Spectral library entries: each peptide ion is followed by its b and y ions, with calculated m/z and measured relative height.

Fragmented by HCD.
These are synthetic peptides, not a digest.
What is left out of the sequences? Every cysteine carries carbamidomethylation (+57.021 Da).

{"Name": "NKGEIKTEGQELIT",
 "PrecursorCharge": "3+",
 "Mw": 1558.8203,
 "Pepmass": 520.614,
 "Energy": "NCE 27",
 "mz": [120.066, 233.150, 243.145, 300.167, 335.698, 346.234, 386.222, 429.209, 450.743, 479.254, 542.293, 543.283, 607.804, 660.356, 664.346, 670.388, 720.888, 771.436, 900.479, 957.500, 1085.559, 1214.601, 1327.685],
 "RelativeIntensity": [83, 19, 12, 3, 1, 1, 1, 12, 2, 2, 24, 20, 100, 1, 90, 3, 14, 2, 4, 1, 7, 2, 2],
 "annotation": ["y1", "y2", "b2", "b3", "b6²⁺", "y3", "b7²⁺", "b4", "b8²⁺", "b9²⁺", "b5", "b10²⁺", "b11²⁺", "y6", "b12²⁺", "b6", "b13²⁺", "b7", "b8", "b9", "b10", "b11", "b12"]}

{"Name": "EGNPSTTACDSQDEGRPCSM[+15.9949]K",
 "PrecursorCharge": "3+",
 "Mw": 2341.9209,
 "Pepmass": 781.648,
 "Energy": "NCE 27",
 "mz": [301.114, 655.777, 793.306, 828.824, 879.348, 929.872, 973.388, 980.429, 1021.914, 1078.936, 1095.456],
 "RelativeIntensity": [15, 13, 24, 32, 52, 45, 32, 6, 100, 5, 5],
 "annotation": ["b3", "y11²⁺", "y13²⁺", "y14²⁺", "y15²⁺", "y16²⁺", "y17²⁺", "y8", "y18²⁺", "y19²⁺", "y9"]}

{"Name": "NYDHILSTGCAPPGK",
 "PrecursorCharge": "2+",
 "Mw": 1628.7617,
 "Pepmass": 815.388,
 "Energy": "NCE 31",
 "mz": [147.113, 301.187, 398.240, 469.277, 530.199, 629.308, 643.283, 686.329, 756.367, 874.409, 987.493, 1100.577, 1161.499, 1232.536, 1237.636],
 "RelativeIntensity": [14, 32, 100, 5, 36, 6, 26, 8, 12, 18, 32, 11, 9, 21, 6],
 "annotation": ["y1", "y3", "y4", "y5", "b4", "y6", "b5", "y7", "b6", "y9", "y10", "y11", "b10", "b11", "y12"]}

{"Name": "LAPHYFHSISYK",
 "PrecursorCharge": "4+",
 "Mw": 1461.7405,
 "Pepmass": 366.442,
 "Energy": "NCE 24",
 "mz": [147.113, 185.128, 199.108, 210.124, 255.650, 289.482, 299.166, 310.176, 318.492, 348.843, 367.695, 394.529, 397.208, 419.240, 426.880, 433.719, 439.552, 441.229, 450.559, 477.235, 510.292, 522.761, 577.293, 591.291, 597.324, 639.817, 729.372, 734.383, 881.452, 1044.515],
 "RelativeIntensity": [6, 10, 1, 3, 1, 1, 1, 3, 1, 1, 5, 40, 15, 1, 100, 3, 1, 4, 66, 3, 6, 14, 1, 31, 16, 5, 1, 3, 2, 2],
 "annotation": ["y1", "b2", "y3²⁺", "b4²⁺", "y4²⁺", "b7³⁺", "y5²⁺", "y2", "b8³⁺", "y8³⁺", "y6²⁺", "y9³⁺", "y3", "b4", "y10³⁺", "b7²⁺", "b11³⁺", "y7²⁺", "y11³⁺", "b8²⁺", "y4", "y8²⁺", "b10²⁺", "y9²⁺", "y5", "y10²⁺", "b6", "y6", "y7", "y8"]}

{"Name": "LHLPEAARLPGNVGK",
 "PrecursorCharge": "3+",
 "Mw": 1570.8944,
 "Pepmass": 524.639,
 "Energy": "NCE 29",
 "mz": [147.113, 204.134, 251.150, 303.203, 364.234, 456.275, 474.267, 491.793, 556.315, 571.320, 578.335, 590.330, 604.841, 635.357, 661.383, 684.404, 684.891, 713.402, 729.912, 840.505, 911.542, 982.579, 1111.622, 1208.675],
 "RelativeIntensity": [6, 10, 61, 2, 32, 1, 1, 5, 2, 5, 1, 1, 100, 4, 80, 1, 2, 2, 3, 1, 1, 1, 1, 1],
 "annotation": ["y1", "y2", "b2", "y3", "b3", "y9²⁺", "y5", "y10²⁺", "y11²⁺", "y6", "b11²⁺", "b5", "y12²⁺", "b12²⁺", "y13²⁺", "y7", "b13²⁺", "b14²⁺", "y14²⁺", "y8", "y9", "y10", "y11", "y12"]}